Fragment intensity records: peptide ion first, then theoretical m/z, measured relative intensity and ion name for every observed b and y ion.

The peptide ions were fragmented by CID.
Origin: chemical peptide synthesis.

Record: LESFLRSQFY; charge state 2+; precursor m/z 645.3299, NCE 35
182.081 (2) y1, 243.134 (12) b2, 329.150 (28) y2, 330.166 (8) b3, 350.674 (6) y5^2, 407.216 (2) y6^2, 417.229 (3) b7^2, 457.208 (3) y3, 477.234 (3) b4, 481.259 (6) b8^2,
524.267 (7) y8^2, 544.240 (8) y4, 554.793 (100) b9^2, 588.788 (7) y9^2, 590.318 (4) b5, 700.341 (20) y5, 746.420 (21) b6, 813.425 (14) y6, 833.452 (6) b7, 960.494 (7) y7,
961.510 (50) b8, 1047.526 (39) y8, 1108.579 (16) b9, 1176.568 (2) y9

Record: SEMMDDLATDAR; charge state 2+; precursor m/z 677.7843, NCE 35
217.082 (13) b2, 246.156 (21) y2, 348.122 (32) b3, 361.183 (19) y3, 462.231 (57) y4, 479.163 (13) b4, 533.268 (73) y5, 569.747 (100) y10^2, 594.190 (17) b5, 634.268 (2) y11^2,
646.352 (22) y6, 709.217 (11) b6, 761.379 (34) y7, 822.301 (32) b7, 876.406 (78) y8, 893.338 (43) b8, 994.386 (16) b9, 1007.446 (58) y9, 1109.413 (12) b10, 1138.487 (43) y10,
1180.450 (6) b11

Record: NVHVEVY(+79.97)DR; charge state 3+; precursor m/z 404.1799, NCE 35
175.119 (22) y1, 176.092 (3) b3^2, 214.119 (10) b2, 225.627 (3) b4^2, 267.091 (16) y3^2, 290.146 (33) y2, 316.626 (58) y4^2, 339.682 (25) b6^2, 351.178 (11) b3, 381.147 (30) y5^2,
430.681 (8) y6^2, 450.246 (5) b4, 461.197 (5) b7^2, 499.211 (100) y7^2, 533.176 (64) y3, 548.745 (23) y8^2, 579.289 (21) b5, 632.244 (19) y4, 678.357 (12) b6

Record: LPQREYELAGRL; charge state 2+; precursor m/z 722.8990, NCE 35
416.262 (4) y4, 495.304 (2) b4, 529.346 (9) y5, 553.801 (3) y9^2, 617.831 (2) y10^2, 624.346 (4) b5, 657.352 (24) b11^2, 658.388 (6) y6, 666.357 (100) y11^2, 787.410 (2) b6,
821.452 (6) y7, 916.452 (12) b7, 950.494 (4) y8, 1029.536 (4) b8, 1100.573 (3) b9, 1157.595 (2) b10

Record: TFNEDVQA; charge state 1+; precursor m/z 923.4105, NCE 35
363.166 (1) b3, 432.209 (1) y4, 492.209 (7) b4, 561.251 (5) y5, 607.236 (22) b5, 675.294 (9) y6, 706.304 (100) b6, 834.363 (72) b7

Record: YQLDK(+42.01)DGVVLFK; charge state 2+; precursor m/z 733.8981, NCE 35
292.129 (29) b2, 294.181 (11) y2, 405.213 (7) b3, 407.265 (22) y3, 506.334 (20) y4, 520.240 (7) b4, 587.311 (1) b10^2, 588.337 (8) y10^2, 605.402 (2) y5, 652.366 (3) y11^2,
660.845 (1) b11^2, 662.424 (15) y6, 690.346 (9) b5, 777.451 (20) y7, 805.373 (10) b6, 862.394 (1) b7, 947.556 (21) y8, 961.463 (13) b8, 1060.531 (24) b9, 1062.583 (42) y9,
1173.615 (13) b10, 1175.667 (100) y10, 1320.683 (9) b11

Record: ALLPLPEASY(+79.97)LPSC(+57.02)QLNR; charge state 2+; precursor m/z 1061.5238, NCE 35
395.265 (1) b4, 508.349 (4) b5, 690.335 (1) y5, 777.367 (1) y6, 805.482 (1) b8, 807.853 (18) y13^2, 864.395 (2) y14^2, 874.420 (25) y7, 912.921 (100) y15^2, 969.463 (19) y16^2,
987.504 (9) y8, 1135.543 (3) b10, 1230.534 (4) y9, 1248.628 (8) b11, 1317.566 (6) y10, 1388.603 (5) y11, 1614.698 (16) y13, 1824.835 (2) y15

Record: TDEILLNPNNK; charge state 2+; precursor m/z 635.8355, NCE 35
217.082 (7) b2, 261.156 (5) y2, 346.124 (11) b3, 375.199 (5) y3, 406.735 (2) y7^2, 459.209 (30) b4, 463.277 (4) y8^2, 472.251 (80) y4, 527.798 (7) y9^2, 572.293 (41) b5,
585.312 (9) y10^2, 586.294 (100) y5, 685.377 (57) b6, 699.378 (52) y6, 799.420 (34) b7, 812.462 (55) y7, 896.472 (4) b8, 925.547 (14) y8, 1010.515 (4) b9, 1054.589 (5) y9,
1124.558 (7) b10

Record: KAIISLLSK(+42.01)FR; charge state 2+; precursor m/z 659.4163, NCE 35
200.139 (3) b2, 313.223 (12) b3, 322.187 (9) y2, 403.250 (2) y6^2, 426.307 (30) b4, 446.766 (2) y7^2, 492.293 (21) y3, 498.826 (1) b9^2, 503.308 (3) y8^2, 513.340 (11) b5,
572.360 (2) b10^2, 579.325 (61) y4, 595.369 (6) y10^2, 626.424 (28) b6, 692.409 (58) y5, 739.508 (32) b7, 805.493 (34) y6, 826.540 (13) b8, 892.525 (100) y7, 996.645 (11) b9,
1005.609 (58) y8, 1118.693 (29) y9, 1143.714 (7) b10, 1189.730 (36) y10

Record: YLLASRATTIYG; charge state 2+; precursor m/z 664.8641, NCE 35
239.103 (27) y2, 277.155 (9) b2, 352.187 (7) y3, 390.239 (3) b3, 391.214 (3) y7^2, 453.234 (10) y4, 461.276 (6) b4, 470.248 (1) y9^2, 489.274 (8) b9^2, 526.790 (6) y10^2,
545.816 (37) b10^2, 548.308 (4) b5, 554.282 (7) y5, 583.332 (9) y11^2, 625.319 (4) y6, 627.348 (52) b11^2, 704.409 (4) b6, 775.446 (8) b7, 781.420 (3) y7, 868.452 (11) y8,
876.494 (33) b8, 939.489 (11) y9, 977.541 (27) b9, 1052.573 (12) y10, 1090.625 (100) b10

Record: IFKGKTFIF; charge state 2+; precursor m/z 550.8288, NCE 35
166.086 (13) y1, 261.160 (38) b2, 279.170 (6) y2, 338.213 (3) b6^2, 356.705 (8) y6^2, 389.255 (3) b3, 411.747 (19) b7^2, 420.753 (61) y7^2, 426.239 (2) y3, 446.276 (6) b4,
468.289 (77) b8^2, 494.287 (31) y8^2, 527.286 (10) y4, 574.371 (5) b5, 655.381 (3) y5, 675.419 (38) b6, 712.403 (52) y6, 822.487 (39) b7, 840.498 (100) y7, 935.571 (30) b8,
987.566 (6) y8